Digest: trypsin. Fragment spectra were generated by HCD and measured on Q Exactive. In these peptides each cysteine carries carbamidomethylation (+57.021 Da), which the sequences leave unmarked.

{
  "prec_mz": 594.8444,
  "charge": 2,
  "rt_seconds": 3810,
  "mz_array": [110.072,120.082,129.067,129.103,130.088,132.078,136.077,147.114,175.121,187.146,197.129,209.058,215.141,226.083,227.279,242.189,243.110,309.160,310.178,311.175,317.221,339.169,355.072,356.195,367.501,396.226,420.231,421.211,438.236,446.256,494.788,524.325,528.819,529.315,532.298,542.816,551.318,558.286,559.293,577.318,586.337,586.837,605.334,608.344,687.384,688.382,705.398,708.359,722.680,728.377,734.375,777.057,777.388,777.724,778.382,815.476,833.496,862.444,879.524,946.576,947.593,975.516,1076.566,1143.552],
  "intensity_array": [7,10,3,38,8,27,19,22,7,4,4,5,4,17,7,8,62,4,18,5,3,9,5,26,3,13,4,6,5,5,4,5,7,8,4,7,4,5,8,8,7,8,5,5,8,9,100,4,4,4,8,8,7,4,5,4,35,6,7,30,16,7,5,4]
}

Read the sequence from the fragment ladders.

The precursor ion (m/z 594.8444, charge 2+) has a neutral mass of 1187.674 Da.

y series, read from the C-terminus, starting from water plus a proton (19.018):
y1 147.114: +128.096 = K
y2 310.178: +163.064 = Y
y3 438.236: +128.058 = Q
y4 551.318: +113.082 = L/I
y5 608.344: +57.026 = G
y6 705.398: +97.054 = P
y7 833.496: +128.098 = K
y8 946.576: +113.080 = L/I
Last y -> MH+ (whole peptide): 242.11 = a gap that could be N + Q

b fragments, read from the N-terminus, starting with one proton (1.007):
b2 243.110: +242.103 = a gap that could be N + Q
b3 356.195: +113.085 = L/I

That gives [242.103]LKPGLQYK; these steps do not settle the rest. L is written for L/I.

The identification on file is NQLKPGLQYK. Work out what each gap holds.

NQ accounts for the 242.103 gap (calc. 242.102).
Its calculated mass is 1187.666 Da, and the precursor gives 1187.674.

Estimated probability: 99%
Peaks accounted for: 705.398 y6, 243.110 b2, 129.103 y1-H2O, 833.496 y7, 946.576 y8, 356.195 b3, 147.114 y1, 136.077 Imm-Y, 310.178 y2, 226.083 b2-NH3, 396.226 internal-PGLQ, 339.169 b3-NH3, 242.189 internal-LK, 559.293 internal-PGLQY, 586.837 parent-NH3^2+i, 130.088 y1-NH3, 586.337 parent-NH3^2, 421.211 y3-NH3, 608.344 y5, 311.175 b6-NH3^2, 438.236 y3, 551.318 y4